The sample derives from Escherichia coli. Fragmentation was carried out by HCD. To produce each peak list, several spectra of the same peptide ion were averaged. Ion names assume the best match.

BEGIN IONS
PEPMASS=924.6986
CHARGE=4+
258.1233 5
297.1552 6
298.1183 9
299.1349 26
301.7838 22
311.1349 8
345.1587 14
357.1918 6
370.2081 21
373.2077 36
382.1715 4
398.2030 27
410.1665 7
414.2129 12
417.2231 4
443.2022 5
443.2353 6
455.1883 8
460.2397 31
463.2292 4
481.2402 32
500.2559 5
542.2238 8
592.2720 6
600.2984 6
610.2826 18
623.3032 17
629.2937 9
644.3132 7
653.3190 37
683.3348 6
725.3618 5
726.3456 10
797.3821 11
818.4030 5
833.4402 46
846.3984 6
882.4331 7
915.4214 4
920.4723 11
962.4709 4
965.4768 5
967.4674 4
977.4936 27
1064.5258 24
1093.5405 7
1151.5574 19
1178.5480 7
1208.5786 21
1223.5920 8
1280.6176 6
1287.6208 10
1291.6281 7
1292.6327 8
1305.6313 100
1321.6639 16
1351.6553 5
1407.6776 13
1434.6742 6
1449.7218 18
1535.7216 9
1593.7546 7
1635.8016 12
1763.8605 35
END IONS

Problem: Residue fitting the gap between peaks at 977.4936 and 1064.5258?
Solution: The gap amounts to 87.0322; the matching residue is serine (S) at residue mass 87.0320.

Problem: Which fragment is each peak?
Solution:
- 258.1233: internal-AW
- 299.1349: internal-PSGG
- 357.1918: b3
- 373.2077: y3
- 398.2030: internal-PSGGV
- 414.2129: b4
- 417.2231: y7++
- 443.2022: internal-QWQ
- 460.2397: y4
- 623.3032: y5
- 644.3132: y13-H2O++
- 653.3190: y13++
- 725.3618: b15++
- 818.4030: b16++
- 833.4402: y7
- 882.4331: b17++
- 920.4723: y8
- 965.4768: b19-H2O++
- 977.4936: y9
- 1064.5258: y10
- 1151.5574: y11
- 1208.5786: y12
- 1287.6208: y13-H2O
- 1305.6313: y13
- 1321.6639: b14
- 1434.6742: y14
- 1449.7218: b15
- 1535.7216: y15
- 1635.8016: b16
- 1763.8605: b17

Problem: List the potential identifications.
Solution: VAWGGGAGTTHLNVQWQPSGGVTEPGSSGSPIYSPEK (prob. 99%)

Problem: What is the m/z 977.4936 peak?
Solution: The m/z 977.4936 peak is y9, meaning the last 9 residues (GSPIYSPEK), charge 1+.

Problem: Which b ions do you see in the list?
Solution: b3, b4, b14, b15, b16 and b17.

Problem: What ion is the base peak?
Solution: m/z 1305.6313 is assigned as y13, that is, the last 13 residues (PGSSGSPIYSPEK), charge 1+.